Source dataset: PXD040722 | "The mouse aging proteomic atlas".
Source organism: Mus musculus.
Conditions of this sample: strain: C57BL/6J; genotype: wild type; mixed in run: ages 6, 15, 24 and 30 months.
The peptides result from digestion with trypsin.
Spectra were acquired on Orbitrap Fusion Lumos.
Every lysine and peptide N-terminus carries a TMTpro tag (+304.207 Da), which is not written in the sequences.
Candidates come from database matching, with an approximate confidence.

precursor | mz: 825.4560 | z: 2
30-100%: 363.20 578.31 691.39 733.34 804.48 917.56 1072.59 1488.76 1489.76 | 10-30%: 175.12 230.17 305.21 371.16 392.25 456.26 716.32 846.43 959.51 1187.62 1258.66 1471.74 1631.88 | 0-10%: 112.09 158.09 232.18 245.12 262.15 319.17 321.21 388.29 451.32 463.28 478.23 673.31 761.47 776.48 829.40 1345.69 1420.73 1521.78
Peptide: SADLLLPSADTSR
Posterior probability: 99%
Other possibilities: none found
Chemical formula: C64[13C]7H121N17[15N]2O25; Theoretical neutral mass: 1648.8957 Da; Mass error: +1.1 ppm; Matched intensity: 72%; Bond coverage: 10 of 12; Observed mass: 1648.897 Da; Order not fixed by the main ion series: P7-A9
Annotation: imm(R-17) = 112.09, y1-17 = 158.09, y1 = 175.12, y2-17 = 245.12, y2 = 262.15, whole tag = 305.21, y3 = 363.20, int(PSAD) = 371.16, b1 = 392.25, b2 = 463.28, y4 = 478.23, b3 = 578.31, b4 = 691.39, y7-17 = 716.32, y7 = 733.34, a5 = 776.48, b5 = 804.48, y8-17 = 829.40, y8 = 846.43, b6 = 917.56, y9 = 959.51, y10 = 1072.59, y11 = 1187.62, y12 = 1258.66